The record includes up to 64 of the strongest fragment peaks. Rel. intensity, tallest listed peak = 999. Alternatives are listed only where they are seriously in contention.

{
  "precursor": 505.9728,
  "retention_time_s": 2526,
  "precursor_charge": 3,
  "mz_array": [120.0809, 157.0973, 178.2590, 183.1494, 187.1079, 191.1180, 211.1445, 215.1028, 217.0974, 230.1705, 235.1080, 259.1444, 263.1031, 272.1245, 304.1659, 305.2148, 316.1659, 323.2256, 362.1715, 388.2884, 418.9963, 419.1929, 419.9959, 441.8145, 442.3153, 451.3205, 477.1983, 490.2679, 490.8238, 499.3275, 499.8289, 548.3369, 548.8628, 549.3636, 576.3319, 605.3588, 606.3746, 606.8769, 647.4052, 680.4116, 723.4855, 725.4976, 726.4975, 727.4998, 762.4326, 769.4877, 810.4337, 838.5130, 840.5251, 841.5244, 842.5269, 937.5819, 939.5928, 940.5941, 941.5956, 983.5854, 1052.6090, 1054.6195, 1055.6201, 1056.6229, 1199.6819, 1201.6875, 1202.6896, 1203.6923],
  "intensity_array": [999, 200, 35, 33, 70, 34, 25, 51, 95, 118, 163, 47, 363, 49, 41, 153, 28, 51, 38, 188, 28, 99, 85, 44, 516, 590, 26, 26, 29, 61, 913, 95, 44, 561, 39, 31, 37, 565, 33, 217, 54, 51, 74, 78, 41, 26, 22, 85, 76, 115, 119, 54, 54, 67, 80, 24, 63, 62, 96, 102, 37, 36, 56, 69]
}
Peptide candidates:
1) GVFDVDK[TMTpro]K[TMTpro]	secure
Modified residues: a TMTpro tag on K7 and a TMTpro tag on K8; Monoisotopic mass: 1514.8954 Da; Share of listed intensity explained: 69%; Bond coverage: 6 of 7; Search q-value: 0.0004; Protein match: Succinyl-CoA:3-ketoacid coenzyme A transferase 1, mitochondrial (Oxct1, Q9D0K2); Residues: 474-481; Organism: Mus musculus; Measured neutral mass: 1514.897 Da; Order not shown by the fragments: G1-V2
Explained peaks:
120.0809 → imm. F
499.8289 → y3²⁺
451.3205 → y1
606.8769 → y5²⁺
549.3636 → y4²⁺
442.3153 → y2²⁺
263.1031 → internal FD
680.4116 → y6²⁺
157.0973 → b2
235.1080 → internal FD-CO
305.2148 → cleaved tag
419.1929 → b4
548.3369 → internal DK[TMTpro]
187.1079 → internal DV-CO
215.1028 → internal DV
762.4326 → internal DVDK[TMTpro]
304.1659 → b3
362.1715 → internal VFD
647.4052 → internal VDK[TMTpro]
490.8238 → y3-H2O²⁺
477.1983 → internal FDVD

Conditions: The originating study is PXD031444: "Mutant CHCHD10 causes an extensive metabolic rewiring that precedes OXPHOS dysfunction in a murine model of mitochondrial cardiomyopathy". Species sampled: Mus musculus. Conditions of this sample: material: heart. The peptides come from proteins digested with trypsin. Data were collected with HCD fragmentation on Orbitrap Fusion Lumos.